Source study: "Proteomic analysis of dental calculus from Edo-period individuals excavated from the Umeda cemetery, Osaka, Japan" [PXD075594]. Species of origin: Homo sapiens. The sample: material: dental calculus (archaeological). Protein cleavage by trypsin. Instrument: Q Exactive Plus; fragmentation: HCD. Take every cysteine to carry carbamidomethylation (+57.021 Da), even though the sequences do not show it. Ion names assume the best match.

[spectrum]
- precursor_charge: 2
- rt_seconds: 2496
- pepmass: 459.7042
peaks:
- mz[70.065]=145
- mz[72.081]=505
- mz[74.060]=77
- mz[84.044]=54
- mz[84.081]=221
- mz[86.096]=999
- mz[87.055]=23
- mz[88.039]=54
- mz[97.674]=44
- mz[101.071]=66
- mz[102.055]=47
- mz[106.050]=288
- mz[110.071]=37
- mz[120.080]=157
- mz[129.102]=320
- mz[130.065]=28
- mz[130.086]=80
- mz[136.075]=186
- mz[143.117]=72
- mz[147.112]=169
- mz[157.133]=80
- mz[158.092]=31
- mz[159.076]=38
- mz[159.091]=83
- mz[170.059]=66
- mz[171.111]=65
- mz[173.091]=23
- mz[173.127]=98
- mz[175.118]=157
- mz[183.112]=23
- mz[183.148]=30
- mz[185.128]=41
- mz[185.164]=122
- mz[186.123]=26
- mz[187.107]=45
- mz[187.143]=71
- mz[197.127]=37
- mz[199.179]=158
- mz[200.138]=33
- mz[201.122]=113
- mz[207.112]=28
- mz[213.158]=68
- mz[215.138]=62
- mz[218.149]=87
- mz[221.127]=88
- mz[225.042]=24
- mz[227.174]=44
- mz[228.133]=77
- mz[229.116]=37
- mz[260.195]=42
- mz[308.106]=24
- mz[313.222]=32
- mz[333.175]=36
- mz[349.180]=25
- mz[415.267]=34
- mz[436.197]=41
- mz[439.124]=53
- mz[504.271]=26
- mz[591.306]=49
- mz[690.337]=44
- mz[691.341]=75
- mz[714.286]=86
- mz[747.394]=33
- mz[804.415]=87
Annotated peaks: 72.081 (imm(V)) | 84.081 (imm(K-NH3)) | 88.039 (y1-H2O) | 106.050 (y1) | 120.080 (imm(F)) | 136.075 (imm(Y)) | 187.107 (y2-H2O) | 436.197 (b3) | 714.286 (b5)
Possible sequences:
* KFCYDVS, very low, 30%
* something else, moderate, 70%
Observed mass: 917.394 Da